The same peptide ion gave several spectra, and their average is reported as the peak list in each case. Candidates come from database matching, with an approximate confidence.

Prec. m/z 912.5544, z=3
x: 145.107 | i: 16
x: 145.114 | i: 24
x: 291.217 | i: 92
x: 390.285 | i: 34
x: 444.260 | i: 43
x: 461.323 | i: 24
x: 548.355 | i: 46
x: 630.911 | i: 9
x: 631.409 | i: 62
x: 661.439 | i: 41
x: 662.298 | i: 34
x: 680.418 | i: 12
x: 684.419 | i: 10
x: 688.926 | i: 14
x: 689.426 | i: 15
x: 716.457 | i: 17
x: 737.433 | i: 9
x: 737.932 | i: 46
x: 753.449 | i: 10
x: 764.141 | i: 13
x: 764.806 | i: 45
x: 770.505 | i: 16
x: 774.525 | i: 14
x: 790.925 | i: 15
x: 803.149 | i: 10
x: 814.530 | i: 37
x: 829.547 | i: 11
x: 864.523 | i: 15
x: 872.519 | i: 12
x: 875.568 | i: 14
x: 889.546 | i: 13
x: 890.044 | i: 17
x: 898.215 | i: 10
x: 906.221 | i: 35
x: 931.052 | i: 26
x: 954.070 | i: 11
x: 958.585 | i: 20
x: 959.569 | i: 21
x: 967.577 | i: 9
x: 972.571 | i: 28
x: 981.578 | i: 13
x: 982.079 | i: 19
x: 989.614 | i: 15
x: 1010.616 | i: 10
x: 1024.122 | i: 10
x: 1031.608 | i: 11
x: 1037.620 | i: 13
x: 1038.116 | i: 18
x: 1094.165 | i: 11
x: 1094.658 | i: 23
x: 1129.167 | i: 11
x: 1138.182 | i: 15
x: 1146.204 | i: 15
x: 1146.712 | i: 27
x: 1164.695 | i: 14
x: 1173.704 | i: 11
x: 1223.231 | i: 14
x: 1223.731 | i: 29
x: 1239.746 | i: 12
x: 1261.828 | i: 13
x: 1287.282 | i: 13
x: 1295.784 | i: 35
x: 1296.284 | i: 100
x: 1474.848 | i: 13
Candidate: (itraq4)-LADK(itraq4)IEK(itraq4)EDK(itraq4)NTILSAVK(itraq4) - 99%
Elemental formula: C108[13C]15H215N28[15N]5O35
Assignments: 145.107 cleaved tag, 291.217 y1, 390.285 y2, 444.260 b3, 461.323 y3, 548.355 y4, 631.409 y9^2, 661.439 y5, 680.418 b8^2, 688.926 y10^2, 689.426 y10^2 M+1, 716.457 b4, 737.932 b9^2, 753.449 y11^2, 764.806 y15^3, 774.525 y6, 803.149 y16^3, 829.547 b5, 875.568 y7, 889.546 y12^2, 890.044 y12^2 M+1, 931.052 b11^2, 954.070 y13^2, 958.585 b6, 981.578 b12^2, 982.079 b12^2 M+1, 989.614 y8, 1010.616 y14^2, 1038.116 b13^2, 1094.658 b14^2, 1129.167 b15-H2O^2, 1138.182 b15^2, 1146.712 y15^2, 1164.695 b16-H2O^2, 1173.704 b16^2, 1223.231 b17^2, 1223.731 b17^2 M+1, 1239.746 y17^2, 1261.828 y9, 1474.848 b9

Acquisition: In terms of species, the sample is from Plasmodium falciparum. Fragmentation used: HCD.